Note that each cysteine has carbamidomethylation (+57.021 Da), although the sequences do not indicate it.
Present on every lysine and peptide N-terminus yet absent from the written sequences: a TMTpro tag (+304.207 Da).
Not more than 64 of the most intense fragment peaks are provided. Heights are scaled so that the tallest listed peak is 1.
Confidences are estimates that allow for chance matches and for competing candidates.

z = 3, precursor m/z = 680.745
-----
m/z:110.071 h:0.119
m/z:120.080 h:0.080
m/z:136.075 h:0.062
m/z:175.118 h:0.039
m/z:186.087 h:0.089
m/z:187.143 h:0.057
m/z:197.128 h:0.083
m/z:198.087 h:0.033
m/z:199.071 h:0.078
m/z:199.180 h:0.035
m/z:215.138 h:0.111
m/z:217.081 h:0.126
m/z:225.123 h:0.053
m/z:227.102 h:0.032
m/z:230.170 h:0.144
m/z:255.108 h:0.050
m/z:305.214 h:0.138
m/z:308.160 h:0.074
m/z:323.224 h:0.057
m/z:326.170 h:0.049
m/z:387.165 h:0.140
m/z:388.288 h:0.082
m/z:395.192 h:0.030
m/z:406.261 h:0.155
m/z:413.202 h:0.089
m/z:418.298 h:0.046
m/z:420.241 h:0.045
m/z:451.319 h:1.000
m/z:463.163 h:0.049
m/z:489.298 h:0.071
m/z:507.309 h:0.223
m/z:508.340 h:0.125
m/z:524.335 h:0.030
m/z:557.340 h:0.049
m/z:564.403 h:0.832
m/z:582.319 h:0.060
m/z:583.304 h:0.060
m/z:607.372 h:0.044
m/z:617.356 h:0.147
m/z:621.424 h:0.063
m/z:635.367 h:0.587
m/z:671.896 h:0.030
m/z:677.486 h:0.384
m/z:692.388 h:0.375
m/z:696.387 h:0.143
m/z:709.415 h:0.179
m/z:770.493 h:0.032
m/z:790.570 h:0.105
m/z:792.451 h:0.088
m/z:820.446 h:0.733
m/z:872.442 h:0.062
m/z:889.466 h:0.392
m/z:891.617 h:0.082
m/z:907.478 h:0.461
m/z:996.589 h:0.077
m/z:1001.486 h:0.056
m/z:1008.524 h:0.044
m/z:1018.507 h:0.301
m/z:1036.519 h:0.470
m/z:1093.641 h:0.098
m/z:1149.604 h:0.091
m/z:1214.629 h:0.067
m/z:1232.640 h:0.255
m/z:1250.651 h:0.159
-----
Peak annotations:
m/z 451.319: y1 +K
m/z 564.403: y2 +L
m/z 677.486: y3 +L
m/z 790.570: y4 +L
m/z 891.617: y5 +T
m/z 406.261: b1 +T
m/z 507.309: b2 +T
m/z 635.367: b3 +Q
m/z 692.388: b4 +G
m/z 820.446: b5 +Q
m/z 907.478: b6 +S
m/z 1036.519: b7 +E
m/z 1149.604: b8 +L
m/z 1250.651: b9 +T
m/z 489.298: b2-H2O
m/z 617.356: b3-H2O
m/z 889.466: b6-H2O
m/z 1018.507: b7-H2O
m/z 1232.640: b9-H2O
m/z 607.372: a3
m/z 792.451: a5
m/z 1008.524: a7
m/z 186.087: internal-QG
m/z 187.143: internal-LT-CO
m/z 197.128: internal-LT-H2O
m/z 199.071: internal-SE-H2O
m/z 215.138: internal-LT
m/z 217.081: internal-SE
m/z 305.214: tag ion
Matches:
  TTQGQSELTLLLK	0.99
Formula: C78[13C]14H160N18[15N]4O28
Matched intensity: 76%
Bond coverage: 12 of 12
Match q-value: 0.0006
Specificity: one end was not made by the enzyme

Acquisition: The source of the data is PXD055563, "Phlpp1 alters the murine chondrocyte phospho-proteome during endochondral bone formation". The origin of the sample is Mus musculus. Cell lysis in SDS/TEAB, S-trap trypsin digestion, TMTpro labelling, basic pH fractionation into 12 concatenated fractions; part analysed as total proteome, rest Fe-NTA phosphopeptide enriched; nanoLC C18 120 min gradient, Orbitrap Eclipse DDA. Sample conditions: material: chondrocytes; extract: total protein (unenriched); fraction: 11. Digested with trypsin.